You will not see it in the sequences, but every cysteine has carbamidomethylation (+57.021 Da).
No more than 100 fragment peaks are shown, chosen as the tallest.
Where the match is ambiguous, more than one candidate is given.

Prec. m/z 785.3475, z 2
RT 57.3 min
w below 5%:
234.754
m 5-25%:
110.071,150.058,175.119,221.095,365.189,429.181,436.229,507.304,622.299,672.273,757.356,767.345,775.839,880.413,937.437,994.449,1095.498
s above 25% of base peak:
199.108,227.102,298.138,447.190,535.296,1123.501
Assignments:
110.071  imm H
150.058  y1
199.108  internal EP-CO
221.095  y2
227.102  internal EP
298.138  internal PEA
429.181  y4-H2O
436.229  b4
447.190  y4
507.304  a5
535.296  b5
880.413  b8
937.437  b9
994.449  b10
1095.498  a11
1123.501  b11
Candidate: AQVHVSEEGGEPEAM (99%)
Elemental formula: C64H100N18O26S; Monoisotopic mass: 1568.6777 Da; Precursor error: +1.8 ppm; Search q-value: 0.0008; Observed mass: 1568.680 Da; Order taken from the database: A1-H4, S6-E8, P12-E13

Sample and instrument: Proteins were cut into peptides with trypsin. MS instrument: Q Exactive Plus.